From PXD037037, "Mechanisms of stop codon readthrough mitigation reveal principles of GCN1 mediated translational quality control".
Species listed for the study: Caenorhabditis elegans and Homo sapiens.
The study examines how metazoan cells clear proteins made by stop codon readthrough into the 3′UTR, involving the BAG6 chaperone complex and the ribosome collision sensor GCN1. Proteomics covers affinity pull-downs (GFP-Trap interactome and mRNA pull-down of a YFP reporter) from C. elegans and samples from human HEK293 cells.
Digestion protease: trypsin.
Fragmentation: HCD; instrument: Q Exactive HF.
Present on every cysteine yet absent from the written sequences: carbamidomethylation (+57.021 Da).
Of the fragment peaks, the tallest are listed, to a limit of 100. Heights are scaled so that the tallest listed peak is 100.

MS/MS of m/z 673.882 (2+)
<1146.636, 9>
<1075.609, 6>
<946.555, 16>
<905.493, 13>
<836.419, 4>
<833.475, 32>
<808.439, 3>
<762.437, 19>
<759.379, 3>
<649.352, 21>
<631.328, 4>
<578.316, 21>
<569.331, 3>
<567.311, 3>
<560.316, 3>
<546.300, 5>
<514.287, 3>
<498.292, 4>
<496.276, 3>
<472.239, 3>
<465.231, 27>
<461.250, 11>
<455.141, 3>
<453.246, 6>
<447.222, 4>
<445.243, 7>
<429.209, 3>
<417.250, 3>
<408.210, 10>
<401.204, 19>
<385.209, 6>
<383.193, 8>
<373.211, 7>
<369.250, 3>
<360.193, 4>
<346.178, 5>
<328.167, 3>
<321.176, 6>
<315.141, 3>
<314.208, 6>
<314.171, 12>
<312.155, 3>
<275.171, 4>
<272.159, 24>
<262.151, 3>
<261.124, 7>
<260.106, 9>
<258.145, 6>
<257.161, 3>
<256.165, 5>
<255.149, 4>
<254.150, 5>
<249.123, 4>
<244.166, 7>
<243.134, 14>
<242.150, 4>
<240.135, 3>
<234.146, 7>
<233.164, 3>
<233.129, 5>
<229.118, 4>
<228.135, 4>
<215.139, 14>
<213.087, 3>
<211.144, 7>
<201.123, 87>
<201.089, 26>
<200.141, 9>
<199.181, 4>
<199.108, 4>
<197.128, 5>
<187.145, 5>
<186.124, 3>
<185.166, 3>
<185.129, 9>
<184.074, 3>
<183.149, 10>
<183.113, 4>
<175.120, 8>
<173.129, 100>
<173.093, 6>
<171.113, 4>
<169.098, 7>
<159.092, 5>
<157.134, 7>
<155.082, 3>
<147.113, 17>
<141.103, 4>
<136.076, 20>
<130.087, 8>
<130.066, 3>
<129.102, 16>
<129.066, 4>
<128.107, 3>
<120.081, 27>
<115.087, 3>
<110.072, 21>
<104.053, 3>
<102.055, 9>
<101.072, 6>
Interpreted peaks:
- a2, 173.129
- b2, 201.123
- y9, 833.475
- y5, 465.231
- internal AE, 201.089
- b3, 272.159
- y7, 649.352
- y6, 578.316
- b4, 401.204
- y8, 762.437
- y1, 147.113
- y1-18, 129.102
- y10, 946.555
- internal EI, 243.134
- internal EI-28, 215.139
- internal LAE, 314.171
- y4, 408.210
- internal LA, 185.129
- y12, 1146.636
- E immonium, 102.055
- y1-17, 130.087
- b4-18, 383.193
- internal LA-28, 157.134
- a3, 244.166
- y8-17^2, 373.211
- y2, 234.146
- internal IGS, 258.145
- y3, 321.176
- internal AEIA, 385.209
- internal AE-28, 173.093
- y11, 1075.609
- internal ALA, 256.165
- b3-18, 254.150
- internal AIG, 242.150
- b2-18, 183.113
- y5-18, 447.222
- internal IG, 171.113
- b5-18, 496.276
- internal IALA, 369.250
- b5, 514.287
- b6-18, 567.311
- internal IGS-18, 240.135
Possible identities:
1) SLAEIALAIGSSSK 0.99
Modifications: none | Calculated mass: 1345.7453 Da | Matched intensity: 65% | Cleavages seen: 12 of 13
Further peaks fit a co-eluting peptide: SILEPTFVWQK (2+), giving y2 275.171, b3 314.208, y3 461.250, y4 560.316, y6 808.439, y7 905.493